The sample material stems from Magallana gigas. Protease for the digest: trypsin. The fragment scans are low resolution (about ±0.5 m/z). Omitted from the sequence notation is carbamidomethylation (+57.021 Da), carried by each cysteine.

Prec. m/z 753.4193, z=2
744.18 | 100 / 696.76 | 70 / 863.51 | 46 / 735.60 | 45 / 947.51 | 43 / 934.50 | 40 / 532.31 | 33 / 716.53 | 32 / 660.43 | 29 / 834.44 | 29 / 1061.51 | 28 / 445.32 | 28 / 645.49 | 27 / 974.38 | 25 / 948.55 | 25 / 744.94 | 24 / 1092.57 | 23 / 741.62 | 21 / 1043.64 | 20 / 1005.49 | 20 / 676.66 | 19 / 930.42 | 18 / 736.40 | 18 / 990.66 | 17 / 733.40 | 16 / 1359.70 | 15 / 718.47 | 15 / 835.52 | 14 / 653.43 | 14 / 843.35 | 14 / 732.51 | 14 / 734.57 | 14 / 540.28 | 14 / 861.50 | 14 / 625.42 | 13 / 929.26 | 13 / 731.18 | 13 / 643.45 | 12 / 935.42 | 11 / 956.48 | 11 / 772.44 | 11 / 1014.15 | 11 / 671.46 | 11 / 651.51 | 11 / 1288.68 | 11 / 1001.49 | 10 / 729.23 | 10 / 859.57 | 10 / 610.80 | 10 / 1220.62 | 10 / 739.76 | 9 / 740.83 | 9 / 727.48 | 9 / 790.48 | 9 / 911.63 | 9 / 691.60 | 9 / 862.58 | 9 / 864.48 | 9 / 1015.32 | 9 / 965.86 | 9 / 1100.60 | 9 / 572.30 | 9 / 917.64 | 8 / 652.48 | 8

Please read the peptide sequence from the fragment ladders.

Precursor m/z 753.4193, charge 2+, neutral mass 1504.824 Da.

The y-ion series, read from the C-terminus, with a start of 19.018 (water plus a proton):
y? 445.32: +426.30 = an open gap
y? 532.31: +86.99 = S
y? 645.49: +113.18 = L/I
y? 716.53: +71.04 = A
y? 863.51: +146.98 = F
y? 934.50: +70.99 = A
y? 1005.49: +70.99 = A
y? 1092.57: +87.08 = S
y? 1220.62: +128.05 = K/Q
From the final y ion to the whole peptide (MH+): 285.21 = perhaps E + R, or V + W (order unknown)

From a start of one proton (1.007), the b ions read from the N-terminal end:
b? 572.30: +571.29 = an open gap
b? 643.45: +71.15 = A
b? 790.48: +147.03 = F
b? 861.50: +71.02 = A
b? 1061.51: +200.01 = perhaps A + E, or L/I + S, or T + V (order unknown)
b? 1288.68: +227.17 = perhaps A + R, or K/Q + V, or L/I + N (order unknown)
b? 1359.70: +71.02 = A
The last b ion falls 128.12 short of MH+ minus water, which corresponds to K/Q

From these steps alone: [285.21 Da](K/Q)SAAFALS[227.17 Da]A(K/Q). Each L may be isoleucine.

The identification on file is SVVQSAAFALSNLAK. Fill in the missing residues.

The gap of 285.21 is SVV, calculated 285.169.
The gap of 227.17 is NL, calculated 227.127.
Its calculated mass is 1504.825 Da, and the precursor gives 1504.824.

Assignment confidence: 99%
Ions assigned:
744.18: precursor-H2O^2
863.51: y8
934.50: y9
532.31: y5
716.53: y7
660.43: y13^2
1061.51: b11
445.32: y4
645.49: y6
1092.57: y11
1005.49: y10
1359.70: b14
843.35: b9-H2O
861.50: b9
643.45: b7
935.42: y9 M+1
956.48: b10-H2O
772.44: b8-H2O
1288.68: b13
610.80: y12^2
1220.62: y12
790.48: b8
862.58: b9 M+1
864.48: y8 M+1
572.30: b6